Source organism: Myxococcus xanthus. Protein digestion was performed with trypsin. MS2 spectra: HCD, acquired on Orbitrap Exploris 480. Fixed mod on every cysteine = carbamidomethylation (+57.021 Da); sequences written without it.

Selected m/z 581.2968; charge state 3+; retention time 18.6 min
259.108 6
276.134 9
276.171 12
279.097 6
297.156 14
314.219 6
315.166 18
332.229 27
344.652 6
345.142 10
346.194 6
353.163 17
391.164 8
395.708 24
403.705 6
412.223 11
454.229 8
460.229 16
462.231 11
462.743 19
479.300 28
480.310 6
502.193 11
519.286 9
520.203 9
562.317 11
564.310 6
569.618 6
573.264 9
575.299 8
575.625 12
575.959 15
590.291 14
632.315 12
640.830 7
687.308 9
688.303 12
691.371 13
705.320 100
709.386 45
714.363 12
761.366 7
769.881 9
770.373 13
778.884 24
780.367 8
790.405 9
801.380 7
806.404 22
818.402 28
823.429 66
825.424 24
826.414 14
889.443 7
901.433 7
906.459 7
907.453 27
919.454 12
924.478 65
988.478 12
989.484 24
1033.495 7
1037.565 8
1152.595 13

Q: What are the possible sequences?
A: GKEFQDITNETFKGK (0.99)

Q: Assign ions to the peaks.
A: 332.23: y3, 479.30: y4, 709.39: y6, 823.43: y7, 412.22: y7++, 924.48: y8, 462.74: y8++, 1037.57: y9, 519.29: y9++, 1152.60: y10, 640.83: y11++, 714.36: y12++, 778.88: y13++, 315.17: b3, 462.23: b4, 590.29: b5, 705.32: b6, 353.16: b6++, 818.40: b7, 919.45: b8, 460.23: b8++, 1033.50: b9, 769.88: b13++, 314.22: y3-H2O, 691.37: y6-H2O, 346.19: y6-H2O++, 806.40: y7-NH3, 403.71: y7-NH3++, 906.46: y8-H2O, 907.45: y8-NH3, 454.23: y8-NH3++, 632.32: y11-NH3++, 770.37: y13-NH3++, 297.16: b3-H2O, 573.26: b5-NH3, 687.31: b6-H2O, 688.30: b6-NH3, 344.65: b6-NH3++, 801.38: b7-NH3, 901.43: b8-H2O, 761.37: b13-NH3++, 790.41: a7, 575.30: precursor-H2O+++, 575.63: precursor-NH3+++, 276.13: int FQ, 276.17: int FK, 345.14: int TNE, 391.16: int FQD, 520.20: int EFQD, 575.96: precursor-NH3+++ 13C

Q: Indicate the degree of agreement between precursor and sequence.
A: Taking 581.2967 as the calculated m/z, the error equals +0.2 ppm.